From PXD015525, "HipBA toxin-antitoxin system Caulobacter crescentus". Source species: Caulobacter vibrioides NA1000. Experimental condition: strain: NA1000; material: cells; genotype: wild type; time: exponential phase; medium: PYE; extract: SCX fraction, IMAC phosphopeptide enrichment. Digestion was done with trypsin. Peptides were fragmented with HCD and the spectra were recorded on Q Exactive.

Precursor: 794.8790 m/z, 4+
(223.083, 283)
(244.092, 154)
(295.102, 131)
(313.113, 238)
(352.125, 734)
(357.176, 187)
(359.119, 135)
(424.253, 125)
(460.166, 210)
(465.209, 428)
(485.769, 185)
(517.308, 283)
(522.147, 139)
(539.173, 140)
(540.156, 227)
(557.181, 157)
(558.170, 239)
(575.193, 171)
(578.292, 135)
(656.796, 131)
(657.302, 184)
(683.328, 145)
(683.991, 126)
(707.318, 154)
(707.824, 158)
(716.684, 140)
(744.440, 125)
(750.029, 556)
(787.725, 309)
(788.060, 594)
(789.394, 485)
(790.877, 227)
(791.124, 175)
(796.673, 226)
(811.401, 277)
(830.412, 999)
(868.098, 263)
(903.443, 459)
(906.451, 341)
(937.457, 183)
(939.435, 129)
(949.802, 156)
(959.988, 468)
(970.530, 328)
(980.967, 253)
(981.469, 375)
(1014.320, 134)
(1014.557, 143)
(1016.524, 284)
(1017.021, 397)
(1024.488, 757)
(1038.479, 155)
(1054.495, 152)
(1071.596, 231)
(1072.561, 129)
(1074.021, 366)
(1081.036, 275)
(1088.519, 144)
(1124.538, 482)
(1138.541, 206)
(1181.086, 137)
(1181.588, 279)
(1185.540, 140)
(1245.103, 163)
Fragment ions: 1185.540 -> y11, 937.457 -> y17++, 980.967 -> y18++ +S, 1024.488 -> y19++ +S, 683.328 -> y19+++, 1074.021 -> y20++ +V, 1124.538 -> y21++ +T, 750.029 -> y21+++, 1181.086 -> y22++ +I, 787.725 -> y22+++, 811.401 -> y23+++ +A, 1245.103 -> y24++ +G, 830.412 -> y24+++, 868.098 -> y25+++ +L, 906.451 -> y26+++ +D, 460.166 -> b4, 575.193 -> b5 +D, 790.877 -> y14-H2O++, 313.113 -> b3-H2O, 557.181 -> b5-H2O, 558.170 -> b5-NH3, 357.176 -> DLGA internal, 359.119 -> NED internal, 788.060 -> y22+++ iso1, 981.469 -> y18++ iso1, 1181.588 -> y22++ iso1
Interpretation: [Formyl]-STNEDLGAITVSSGFAERKPGESGHSVMER - 25%; or ST[Formyl]NEDLGAITVSSGFAERKPGESGHSVMER - 5%
The peaks do not settle the modification site.